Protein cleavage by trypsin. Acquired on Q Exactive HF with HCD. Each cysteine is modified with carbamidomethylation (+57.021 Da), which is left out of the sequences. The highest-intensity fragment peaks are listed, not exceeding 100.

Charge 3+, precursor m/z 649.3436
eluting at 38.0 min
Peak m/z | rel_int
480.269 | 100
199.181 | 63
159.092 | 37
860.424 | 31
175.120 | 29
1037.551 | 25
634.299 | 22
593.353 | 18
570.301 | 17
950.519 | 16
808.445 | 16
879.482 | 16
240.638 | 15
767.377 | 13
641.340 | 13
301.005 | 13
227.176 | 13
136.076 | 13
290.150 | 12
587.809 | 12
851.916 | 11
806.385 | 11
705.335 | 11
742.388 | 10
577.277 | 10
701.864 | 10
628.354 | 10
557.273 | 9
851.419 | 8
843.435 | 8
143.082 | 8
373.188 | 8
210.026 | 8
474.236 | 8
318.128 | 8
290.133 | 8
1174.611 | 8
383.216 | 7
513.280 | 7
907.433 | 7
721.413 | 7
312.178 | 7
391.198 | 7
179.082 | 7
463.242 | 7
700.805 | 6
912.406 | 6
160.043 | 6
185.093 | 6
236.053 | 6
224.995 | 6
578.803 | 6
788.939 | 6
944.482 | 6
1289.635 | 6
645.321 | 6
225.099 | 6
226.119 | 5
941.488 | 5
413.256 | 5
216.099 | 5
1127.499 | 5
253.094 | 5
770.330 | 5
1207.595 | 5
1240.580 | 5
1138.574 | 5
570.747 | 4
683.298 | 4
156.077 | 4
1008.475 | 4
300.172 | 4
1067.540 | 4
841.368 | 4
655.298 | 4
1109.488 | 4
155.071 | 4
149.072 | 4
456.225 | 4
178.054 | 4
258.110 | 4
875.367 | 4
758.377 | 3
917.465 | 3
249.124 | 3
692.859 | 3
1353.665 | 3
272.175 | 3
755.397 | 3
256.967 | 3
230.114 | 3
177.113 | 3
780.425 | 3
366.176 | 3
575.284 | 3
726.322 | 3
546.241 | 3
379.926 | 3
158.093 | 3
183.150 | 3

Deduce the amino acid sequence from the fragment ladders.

Converting the precursor at m/z 649.3436 (3+) to neutral mass gives 1945.009 Da.

Here is the y series, read from the C-terminus and starting from water plus a proton (19.018):
y1 175.120: +156.102 = R
y2 312.178: +137.058 = H
y3 383.216: +71.038 = A
y4 480.269: +97.053 = P
y5 593.353: +113.084 = L/I
y6 721.413: +128.060 = Q
y7 808.445: +87.032 = S
y8 879.482: +71.037 = A
y9 950.519: +71.037 = A
y10 1037.551: +87.032 = S
y11 1174.611: +137.060 = H
y12 1289.635: +115.024 = D
Subtract the last y ion from the whole peptide (MH+): 656.38 = a stretch of undetermined residues

b series from the N-terminal end, starting value H+ (1.007):
b2 227.176: +226.169 = perhaps L/I + L/I
b3 413.256: +186.080 = W
b(n) 1067.540: +654.284 = a stretch of undetermined residues
b(n) 1138.574: +71.034 = A
b(n) 1353.665: +215.091 = a mass that would fit N + T, or Q + S

Across the two ladders, b 413.256 to the complement of y 1289.635: 244.13 = a mass that would fit F + P, or L/I + M

Sequence with mass gaps: <226.169>W<244.13>DHSAASQLPAHR. Read L as L or I.

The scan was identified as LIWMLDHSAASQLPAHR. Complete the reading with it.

- LI: calculated 226.168, observed 226.169
- ML: calculated 244.125, observed 244.13
Its calculated mass is 1944.999 Da, and the precursor gives 1945.009.

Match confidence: almost certain
Peak labels: 143.082 (int(AA)); 158.093 (y1-NH3); 159.092 (immonium W); 175.120 (y1); 199.181 (a2); 216.099 (int(SQ)); 225.099 (int(HS)); 227.176 (b2); 230.114 (int(SAA)); 240.638 (y4++); 253.094 (int(DH)); 272.175 (int(IW-CO)); 290.133 (int(WM-CO)); 300.172 (int(IW)); 312.178 (y2); 318.128 (int(WM)); 366.176 (int(LDH)); 383.216 (y3); 413.256 (b3); 463.242 (y4-NH3); 480.269 (y4); 546.241 (int(WMLD)); 578.803 (y11-H2O++); 587.809 (y11++); 593.353 (y5); 645.321 (y12++); 692.859 (y13-H2O++); 701.864 (y13++); 721.413 (y6); 758.377 (y14-H2O++); 808.445 (y7); 851.419 (y15-H2O++); 851.916 (y15-NH3++); 860.424 (y15++); 879.482 (y8); 950.519 (y9); 1037.551 (y10); 1067.540 (b9); 1138.574 (b10); 1174.611 (y11); 1207.595 (b11-H2O); 1289.635 (y12); 1353.665 (b12)